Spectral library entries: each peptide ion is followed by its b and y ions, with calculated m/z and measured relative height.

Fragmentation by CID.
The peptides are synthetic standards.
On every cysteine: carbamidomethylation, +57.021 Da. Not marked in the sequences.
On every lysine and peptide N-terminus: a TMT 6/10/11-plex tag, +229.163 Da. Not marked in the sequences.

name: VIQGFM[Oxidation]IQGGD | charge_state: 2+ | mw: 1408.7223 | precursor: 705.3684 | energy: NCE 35
#;m/z (Th);INTENSITY [%];annotation
1;248.088;12;y3
2;329.239;33;b1
3;376.146;67;y4
4;442.323;100;b2
5;489.230;42;y5
6;570.381;67;b3
7;627.403;29;b4
8;636.266;46;y6
9;774.471;92;b5
10;783.334;8;y7
11;840.356;33;y8
12;921.507;92;b6
13;968.414;29;y9
14;1034.591;67;b7
15;1081.498;8;y10
16;1162.649;12;b8
$$$$

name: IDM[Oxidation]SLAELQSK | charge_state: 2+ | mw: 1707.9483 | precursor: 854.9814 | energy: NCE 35
#;m/z (Th);INTENSITY [%];annotation
1;343.254;19;b1
2;376.276;18;y1
3;458.281;100;b2
4;463.308;39;y2
5;591.366;32;y3
6;605.317;9;b3
7;833.493;29;y5
8;876.470;12;b6
9;904.530;36;y6
10;1005.512;29;b7
11;1017.614;16;y7
12;1104.646;21;y8
13;1118.596;14;b8
14;1246.655;14;b9
15;1251.682;41;y9
16;1333.687;6;b10
17;1366.708;16;y10
$$$$

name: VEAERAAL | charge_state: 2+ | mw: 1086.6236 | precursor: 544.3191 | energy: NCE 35
#;m/z (Th);INTENSITY [%];annotation
1;203.139;3;y2
2;329.239;2;b1
3;407.735;39;b5 2+
4;430.277;1;y4
5;443.253;51;b6 2+
6;458.281;2;b2
7;478.772;100;b7 2+
8;529.318;1;b3
9;630.357;2;y6
10;658.361;2;b4
11;759.400;1;y7
12;814.462;8;b5
13;885.499;13;b6
14;956.536;8;b7
$$$$

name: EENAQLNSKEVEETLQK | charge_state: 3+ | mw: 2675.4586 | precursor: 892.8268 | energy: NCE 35
#;m/z (Th);INTENSITY [%];annotation
1;359.213;12;b1
2;376.276;21;y1
3;488.255;17;b2
4;504.334;19;y2
5;602.298;14;b3
6;617.418;15;y3
7;673.335;14;b4
8;718.466;38;y4
9;736.909;26;b9 2+
10;781.464;9;y9 2+
11;801.394;100;b5
12;824.980;23;y10 2+
13;847.509;36;y5
14;850.965;47;b11 2+
15;882.001;15;y11 2+
16;914.478;22;b6
17;915.486;35;b12 2+
18;938.543;23;y12 2+
19;976.551;36;y6
20;980.007;41;b13 2+
21;1002.573;13;y13 2+
22;1028.521;17;b7
23;1030.531;32;b14 2+
24;1038.091;18;y14 2+
25;1075.620;33;y7
26;1087.073;28;b15 2+
27;1095.113;47;y15 2+
28;1115.553;6;b8
29;1151.102;59;b16 2+
30;1159.634;33;y16 2+
31;1204.662;19;y8
32;1561.920;2;y9
33;1601.854;2;b10
34;1648.952;3;y10
35;1700.922;2;b11
36;1762.995;2;y11
37;1829.964;3;b12
38;1959.007;2;b13
$$$$

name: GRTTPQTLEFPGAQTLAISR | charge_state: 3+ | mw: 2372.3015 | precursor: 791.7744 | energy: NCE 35
#;m/z (Th);INTENSITY [%];annotation
1;262.151;2;y2
2;375.235;1;y3
3;435.753;3;b6 2+
4;446.272;5;y4
5;486.277;9;b7 2+
6;507.291;23;y10 2+
7;542.819;18;b8 2+
8;559.356;4;y5
9;580.825;8;y11 2+
10;607.341;100;b9 2+
11;645.388;2;b4
12;660.404;7;y6
13;680.875;54;b10 2+
14;729.401;7;b11 2+
15;742.441;1;b5
16;752.412;1;y14 2+
17;757.912;6;b12 2+
18;793.430;1;b13 2+
19;857.460;7;b14 2+
20;859.500;5;y8
21;870.500;1;b6
22;907.984;4;b15 2+
23;916.521;12;y9
24;964.526;2;b16 2+
25;971.547;2;b7
26;1000.044;9;b17 2+
27;1013.574;68;y10
28;1056.586;5;b18 2+
29;1084.631;2;b8
30;1100.102;3;b19 2+
31;1160.642;15;y11
32;1213.674;12;b9
33;1289.685;7;y12
34;1360.742;11;b10
35;1402.769;1;y13
36;1503.817;1;y14
$$$$

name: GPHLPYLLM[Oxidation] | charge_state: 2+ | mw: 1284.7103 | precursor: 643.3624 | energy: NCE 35
#;m/z (Th);INTENSITY [%];annotation
1;279.137;11;y2
2;317.697;3;b4 2+
3;366.224;3;b5 2+
4;392.221;5;y3
5;447.755;38;b6 2+
6;504.297;100;b7 2+
7;521.303;17;b3
8;555.285;2;y4
9;560.839;67;b8 2+
10;652.337;32;y5
11;731.440;1;b5
12;765.422;8;y6
13;894.503;15;b6
14;1007.588;28;b7
15;1120.672;11;b8
$$$$